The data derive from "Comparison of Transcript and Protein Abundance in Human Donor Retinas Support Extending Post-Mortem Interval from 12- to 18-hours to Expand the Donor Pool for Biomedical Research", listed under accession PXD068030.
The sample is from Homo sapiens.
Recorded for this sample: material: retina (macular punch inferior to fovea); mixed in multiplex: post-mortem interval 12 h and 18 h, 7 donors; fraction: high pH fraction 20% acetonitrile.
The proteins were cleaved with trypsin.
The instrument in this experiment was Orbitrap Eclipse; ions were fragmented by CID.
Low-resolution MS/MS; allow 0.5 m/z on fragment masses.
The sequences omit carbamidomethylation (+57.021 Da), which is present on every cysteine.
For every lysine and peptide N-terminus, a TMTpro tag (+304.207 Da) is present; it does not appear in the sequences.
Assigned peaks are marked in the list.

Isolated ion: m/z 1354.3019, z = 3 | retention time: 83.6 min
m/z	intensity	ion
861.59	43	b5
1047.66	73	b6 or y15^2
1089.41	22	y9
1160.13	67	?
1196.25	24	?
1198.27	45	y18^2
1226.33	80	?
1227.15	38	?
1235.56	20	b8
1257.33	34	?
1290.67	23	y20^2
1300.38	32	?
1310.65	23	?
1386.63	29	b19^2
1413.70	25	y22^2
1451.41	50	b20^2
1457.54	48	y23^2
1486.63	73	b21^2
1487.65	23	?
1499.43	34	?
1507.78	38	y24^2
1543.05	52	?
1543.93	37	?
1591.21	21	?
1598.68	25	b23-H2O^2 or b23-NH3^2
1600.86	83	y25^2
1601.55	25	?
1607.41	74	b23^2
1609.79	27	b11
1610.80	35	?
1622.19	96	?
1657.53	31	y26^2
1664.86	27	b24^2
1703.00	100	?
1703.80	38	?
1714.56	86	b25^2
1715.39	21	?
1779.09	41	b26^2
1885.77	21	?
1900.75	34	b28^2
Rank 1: DNLTLWTSDMQGDGEEQN[+0.9840]KEALQDVEDENQ (about even, 60%); alternatively DNLTLWTSDMQGDGEEQ[+0.9840]NKEALQDVEDENQ (less likely, 15%); alternatively DNLTLWTSDMQ[+0.9840]GDGEEQNKEALQDVEDENQ (less likely, 10%)
The peaks do not settle the modification site.
Protein's organism: Homo sapiens; Measured neutral mass: 4059.884 Da